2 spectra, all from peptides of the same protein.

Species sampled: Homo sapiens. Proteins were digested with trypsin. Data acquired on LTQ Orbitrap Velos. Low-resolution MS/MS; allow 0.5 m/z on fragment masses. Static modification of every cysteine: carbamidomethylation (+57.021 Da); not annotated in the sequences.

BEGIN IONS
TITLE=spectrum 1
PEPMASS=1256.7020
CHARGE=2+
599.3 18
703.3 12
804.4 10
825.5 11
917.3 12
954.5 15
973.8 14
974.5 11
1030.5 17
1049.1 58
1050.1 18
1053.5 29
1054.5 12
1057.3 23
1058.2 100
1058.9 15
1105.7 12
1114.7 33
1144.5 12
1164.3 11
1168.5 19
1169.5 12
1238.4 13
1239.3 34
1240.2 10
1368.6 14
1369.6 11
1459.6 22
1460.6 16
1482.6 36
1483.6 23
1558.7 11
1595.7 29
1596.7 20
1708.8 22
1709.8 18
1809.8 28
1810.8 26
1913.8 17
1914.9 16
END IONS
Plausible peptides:
#1 GQVLPAHTLLNTVDVELIYEGVK[+4.0251] | 99%
Annotation: 1058.2 = y19 2+ | 1049.1 = y19-H2O 2+ | 1482.6 = y13 | 1114.7 = y20 2+ | 1053.5 = y9 | 1595.7 = y14 | 1809.8 = y16 | 1810.8 = y16 isotope | 1483.6 = y13 isotope | 1459.6 = b14 | 1708.8 = y15 | 1596.7 = y14 isotope | 1168.5 = y10 | 1709.8 = y15 isotope | 599.3 = y5 | 1030.5 = b10 | 1913.8 = b18 | 1914.9 = b18 isotope | 1460.6 = b14 isotope | 954.5 = y8 | 1368.6 = y12 | 703.3 = b7 | 1054.5 = y9 isotope | 1144.5 = b11 | 917.3 = b9 | 1169.5 = y10 isotope | 825.5 = y7 | 1558.7 = b15 | 1369.6 = y12 isotope | 1164.3 = y21 2+ | 804.4 = b8

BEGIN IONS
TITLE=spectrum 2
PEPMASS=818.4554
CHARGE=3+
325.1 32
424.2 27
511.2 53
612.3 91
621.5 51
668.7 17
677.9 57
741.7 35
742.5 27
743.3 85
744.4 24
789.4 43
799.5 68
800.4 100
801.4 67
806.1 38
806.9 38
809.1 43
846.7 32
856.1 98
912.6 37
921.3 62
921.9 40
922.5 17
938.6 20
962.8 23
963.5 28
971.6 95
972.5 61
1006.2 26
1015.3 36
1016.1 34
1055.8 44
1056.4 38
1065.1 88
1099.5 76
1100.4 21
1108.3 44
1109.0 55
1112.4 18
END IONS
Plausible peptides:
#1 TLR[+6.0201]DPSLPLLELQDIMTSVSGR[+6.0201] | 99%
Annotation: 856.1 = b15 2+ | 971.6 = y9 | 612.3 = y6 | 1065.1 = b19 2+ | 743.3 = y7 | 1099.5 = y10 | 799.5 = b14 2+ | 972.5 = y9 isotope | 677.9 = b12 2+ | 1109.0 = b20 2+ | 511.2 = y5 | 621.5 = b11 2+ | 789.4 = b7 | 921.9 = b16 2+ | 325.1 = y3 | 424.2 = y4 | 744.4 = y7 isotope | 1100.4 = y10 isotope

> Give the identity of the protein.
Acetyl-CoA carboxylase 1 (ACACA, Q13085).